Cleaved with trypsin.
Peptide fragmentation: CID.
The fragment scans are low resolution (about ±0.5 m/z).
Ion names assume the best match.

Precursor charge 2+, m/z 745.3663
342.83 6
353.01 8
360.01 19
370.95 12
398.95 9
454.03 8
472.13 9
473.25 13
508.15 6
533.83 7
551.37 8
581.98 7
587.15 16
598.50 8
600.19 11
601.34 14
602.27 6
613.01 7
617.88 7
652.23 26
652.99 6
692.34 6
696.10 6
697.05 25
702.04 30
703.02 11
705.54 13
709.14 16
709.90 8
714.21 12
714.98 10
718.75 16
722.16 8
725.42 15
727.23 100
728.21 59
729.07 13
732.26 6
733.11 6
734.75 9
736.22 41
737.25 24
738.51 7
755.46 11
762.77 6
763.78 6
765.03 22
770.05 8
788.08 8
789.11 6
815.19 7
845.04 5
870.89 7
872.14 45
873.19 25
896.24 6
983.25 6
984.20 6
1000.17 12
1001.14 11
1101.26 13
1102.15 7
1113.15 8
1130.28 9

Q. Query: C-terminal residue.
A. R, arginine.

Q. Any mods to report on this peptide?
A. Modifications to report: none.

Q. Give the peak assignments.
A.
- 360.01: y3 +GQR
- 473.25: y4 +L
- 587.15: y5 +N
- 702.04: y6 +D
- 815.19: y7 +L
- 872.14: y8 +G
- 1101.26: y10 +TQ
- 551.37: y10 2+
- 652.23: y12 2+ +TT
- 617.88: b6
- 788.08: b8 +GL
- 1130.28: b11 +DNL
- 342.83: y3-NH3
- 983.25: y9-NH3
- 370.95: b4-H2O
- 472.13: b5-H2O
- 600.19: b6-H2O
- 770.05: b8-H2O
- 1113.15: b11-NH3
- 1000.17: y9 or b10-NH3
- 736.22: p-H2O 2+
- 703.02: y6 isotope
- 873.19: y8 isotope
- 1102.15: y10 isotope

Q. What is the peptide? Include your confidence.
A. GETTTQGLDNLGQR 0.99